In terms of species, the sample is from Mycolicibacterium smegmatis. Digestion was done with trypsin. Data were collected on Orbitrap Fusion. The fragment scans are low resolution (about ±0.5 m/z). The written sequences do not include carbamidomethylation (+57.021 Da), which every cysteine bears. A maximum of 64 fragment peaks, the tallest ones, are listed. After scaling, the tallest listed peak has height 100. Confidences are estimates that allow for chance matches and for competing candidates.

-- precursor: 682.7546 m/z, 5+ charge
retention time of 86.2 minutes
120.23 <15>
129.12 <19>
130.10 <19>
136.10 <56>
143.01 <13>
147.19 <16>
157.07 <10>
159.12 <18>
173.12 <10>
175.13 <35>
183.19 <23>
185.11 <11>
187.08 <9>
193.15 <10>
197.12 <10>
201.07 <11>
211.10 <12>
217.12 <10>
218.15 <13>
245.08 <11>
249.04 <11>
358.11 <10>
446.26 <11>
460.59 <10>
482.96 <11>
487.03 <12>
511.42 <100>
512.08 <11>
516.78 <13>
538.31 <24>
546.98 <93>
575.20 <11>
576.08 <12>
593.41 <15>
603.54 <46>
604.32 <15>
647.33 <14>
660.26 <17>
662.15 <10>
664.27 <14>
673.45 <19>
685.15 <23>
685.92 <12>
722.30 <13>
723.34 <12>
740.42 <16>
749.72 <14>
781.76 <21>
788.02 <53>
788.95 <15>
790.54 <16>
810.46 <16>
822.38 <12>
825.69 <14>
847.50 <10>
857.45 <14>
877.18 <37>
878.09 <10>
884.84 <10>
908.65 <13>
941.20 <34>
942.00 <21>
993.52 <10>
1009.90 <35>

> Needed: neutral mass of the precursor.
3408.737 Da = 5 × (m/z − 1.00728).

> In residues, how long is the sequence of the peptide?
32 residues in total.

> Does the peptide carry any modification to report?
No, nothing to report.

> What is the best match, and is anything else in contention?
#1 TGGFTEFVPLPFVHQSSPLYLAGGSRPGPTHR (prob. 0.99)

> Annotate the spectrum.
F immonium at 120.23 | Y immonium at 136.10 | b2 at 159.12 | y1 at 175.13 | b5-H2O at 446.26 | y9^2 at 482.96 | y10^2 at 511.42 | y11^2 at 546.98 | b6-H2O at 575.20 | b6 at 593.41 | y12^2 at 603.54 | y6 at 664.27 | y13^2 at 685.15 | b7-H2O at 722.30 | b7 at 740.42 | y22^3 at 788.02 | y17^2 at 877.18 | y18^2 at 941.20 | y19^2 at 1009.90

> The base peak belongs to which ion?
Ion: y10^2. m/z: 511.42. Corresponds to the last 10 residues (GGSRPGPTHR), charge 2+.

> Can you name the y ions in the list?
y1, y6, y9, y10, y11, y12, y13, y17, y18, y19 and y22.

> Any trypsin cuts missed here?
Missed cleavages: none.